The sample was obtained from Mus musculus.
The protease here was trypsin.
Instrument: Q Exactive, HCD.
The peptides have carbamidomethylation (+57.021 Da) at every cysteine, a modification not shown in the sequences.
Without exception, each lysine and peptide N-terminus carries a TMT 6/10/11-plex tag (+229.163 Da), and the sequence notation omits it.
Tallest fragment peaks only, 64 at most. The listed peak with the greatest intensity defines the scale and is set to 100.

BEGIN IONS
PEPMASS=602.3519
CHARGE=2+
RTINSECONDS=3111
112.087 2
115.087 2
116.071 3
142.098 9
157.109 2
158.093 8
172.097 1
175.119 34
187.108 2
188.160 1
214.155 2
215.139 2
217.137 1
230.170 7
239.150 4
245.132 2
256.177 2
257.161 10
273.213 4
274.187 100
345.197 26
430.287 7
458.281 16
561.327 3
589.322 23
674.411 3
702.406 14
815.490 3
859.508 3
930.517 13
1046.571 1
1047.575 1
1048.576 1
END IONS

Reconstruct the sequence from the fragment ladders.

The precursor sits at m/z 602.3519 with charge 2+, so the neutral mass is 1202.689 Da.

With water plus a proton (19.018) as the starting point, the y ladder from the C-terminus reads:
y1 175.119: +156.101 = R
y2 274.187: +99.068 = V
y ion 859.508: +585.321 = a gap, left open
Delta mass, final y ion to intact peptide (MH+): 344.19 = D with the terminal +229.16

Take a proton (1.007) as the start and read the b series from the N-terminus:
b1 345.197: +344.190 = D with the terminal +229.16
b2 458.281: +113.084 = L/I
b3 589.322: +131.041 = M
b4 702.406: +113.084 = L/I
b5 815.490: +113.084 = L/I
b6 930.517: +115.027 = D
Interval from the last b ion to the full peptide (MH+ less H2O): 255.17 = possibly R + V

This spectrum was matched to DIMLIDVR, which has a computed mass of 1202.690 Da. Note that the steps do not separate L from I.

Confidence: almost certain
Peak assignments: 274.187 -> y2, 175.119 -> y1, 345.197 -> b1, 589.322 -> b3, 458.281 -> b2, 702.406 -> b4, 930.517 -> b6, 257.161 -> y2-NH3, 158.093 -> y1-NH3, 230.170 -> cleaved tag, 430.287 -> a2, 674.411 -> a4, 815.490 -> b5, 859.508 -> y7, 561.327 -> a3, 256.177 -> y2-H2O, 245.132 -> IM internal, 157.109 -> y1-H2O, 112.087 -> R-NH3 immonium, 217.137 -> IM-CO internal